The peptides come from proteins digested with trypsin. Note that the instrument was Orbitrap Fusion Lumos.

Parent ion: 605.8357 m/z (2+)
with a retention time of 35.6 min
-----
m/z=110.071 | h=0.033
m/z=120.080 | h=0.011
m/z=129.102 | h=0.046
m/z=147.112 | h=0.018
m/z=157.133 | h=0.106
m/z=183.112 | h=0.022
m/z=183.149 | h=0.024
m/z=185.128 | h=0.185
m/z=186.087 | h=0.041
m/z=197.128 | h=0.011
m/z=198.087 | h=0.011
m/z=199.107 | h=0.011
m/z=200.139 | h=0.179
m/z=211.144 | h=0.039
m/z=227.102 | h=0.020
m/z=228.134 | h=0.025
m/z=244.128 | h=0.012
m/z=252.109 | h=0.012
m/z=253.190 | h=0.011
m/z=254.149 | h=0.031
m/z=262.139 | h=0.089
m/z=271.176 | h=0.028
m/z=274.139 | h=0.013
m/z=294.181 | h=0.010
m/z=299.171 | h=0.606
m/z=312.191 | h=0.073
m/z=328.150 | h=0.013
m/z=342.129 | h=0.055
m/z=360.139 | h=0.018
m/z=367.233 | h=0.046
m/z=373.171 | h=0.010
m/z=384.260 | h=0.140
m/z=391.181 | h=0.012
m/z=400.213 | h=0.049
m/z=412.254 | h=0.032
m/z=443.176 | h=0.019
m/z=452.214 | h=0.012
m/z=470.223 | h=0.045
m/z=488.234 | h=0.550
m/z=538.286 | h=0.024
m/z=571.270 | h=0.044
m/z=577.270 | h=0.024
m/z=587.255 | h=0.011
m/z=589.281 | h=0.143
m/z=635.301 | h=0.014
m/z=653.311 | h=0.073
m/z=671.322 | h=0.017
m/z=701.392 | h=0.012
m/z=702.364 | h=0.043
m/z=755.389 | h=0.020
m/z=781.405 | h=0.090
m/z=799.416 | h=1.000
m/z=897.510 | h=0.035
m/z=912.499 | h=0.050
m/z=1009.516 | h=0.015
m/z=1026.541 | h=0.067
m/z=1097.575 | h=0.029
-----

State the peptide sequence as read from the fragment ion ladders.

The uncharged mass of the precursor at m/z 605.8357 (2+) is 1209.657 Da.

y series, read from the C-terminus, starting from water plus a proton (19.018):
y1 147.112: +128.094 = K
y2 262.139: +115.027 = D
y3 391.181: +129.042 = E
y4 488.234: +97.053 = P
y5 589.281: +101.047 = T
y6 702.364: +113.083 = L/I
y7 799.416: +97.052 = P
y8 912.499: +113.083 = L/I
y9 1026.541: +114.042 = N
y10 1097.575: +71.034 = A
Beyond the last y ion, up to the whole peptide (MH+): 113.09 = L/I

b-ion series, N-terminus onward, starting at 1.007 (a proton):
b2 185.128: +184.121 = possibly A + L/I (order not shown)
b3 299.171: +114.043 = N
b4 412.254: +113.083 = L/I

The peptide that matches is LANIPLTPEDK, with a calculated mass of 1209.661 Da. Caveat: nothing in these steps tells L from I.

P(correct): 99%
Assignments: y1-H2O (129.102), y1 (147.112), a2 (157.133), int(IP-CO) (183.149), b2 (185.128), int(AN) (186.087), int(TP) (199.107), int(NI-CO) (200.139), int(IP) (211.144), int(PE) (227.102), int(NI) (228.134), y2-H2O (244.128), y2 (262.139), a3 (271.176), int(PLT-H2O) (294.181), b3 (299.171), int(PLT) (312.191), int(TPE) (328.150), int(PED) (342.129), y3-H2O (373.171), a4 (384.260), y3 (391.181), y7²⁺ (400.213), b4 (412.254), int(TPED) (443.176), y4-H2O (470.223), y4 (488.234), int(PLTPE) (538.286), y5-H2O (571.270), y5 (589.281), int(PLTPED) (653.311), y6 (702.364), y7-H2O (781.405), y7 (799.416), y8 (912.499), y9-NH3 (1009.516), y9 (1026.541), y10 (1097.575)